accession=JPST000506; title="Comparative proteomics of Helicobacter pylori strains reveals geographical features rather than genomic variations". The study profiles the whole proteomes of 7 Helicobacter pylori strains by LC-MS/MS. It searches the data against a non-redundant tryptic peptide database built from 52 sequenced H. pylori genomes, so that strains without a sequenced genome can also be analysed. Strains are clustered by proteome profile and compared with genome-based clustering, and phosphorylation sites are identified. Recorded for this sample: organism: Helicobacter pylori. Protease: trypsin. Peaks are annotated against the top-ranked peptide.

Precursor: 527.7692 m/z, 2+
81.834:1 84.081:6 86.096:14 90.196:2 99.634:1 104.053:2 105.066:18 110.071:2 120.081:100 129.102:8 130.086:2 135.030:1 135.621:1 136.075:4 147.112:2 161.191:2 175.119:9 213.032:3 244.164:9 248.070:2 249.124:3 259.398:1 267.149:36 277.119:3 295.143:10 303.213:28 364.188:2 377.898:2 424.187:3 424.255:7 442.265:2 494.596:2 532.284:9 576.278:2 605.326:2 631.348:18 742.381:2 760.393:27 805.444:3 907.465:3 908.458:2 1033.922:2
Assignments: y1 175.119 | y2 303.213 | y4 532.284 | y5 631.348 | y6 760.393 | y7 907.465 | b2 295.143 | b3 424.187 | y6-H2O 742.381 | a2 267.149 | FE-CO internal 249.124 | FE internal 277.119 | imm(K-NH3) 84.081 | imm(F) 120.081
Matches: {"FFEVNDKR": "firm"}
Modified residues: none; Calculated monoisotopic mass: 1053.5243 Da; Precursor error: -0.5 ppm; Intensity explained: 72%; Bonds covered: 6 of 7; From protein: Small ribosomal subunit protein bS1 (rpsA, P56008); Species: Helicobacter pylori; Precursor neutral mass: 1053.524 Da; Order not shown by the fragments: N5-D6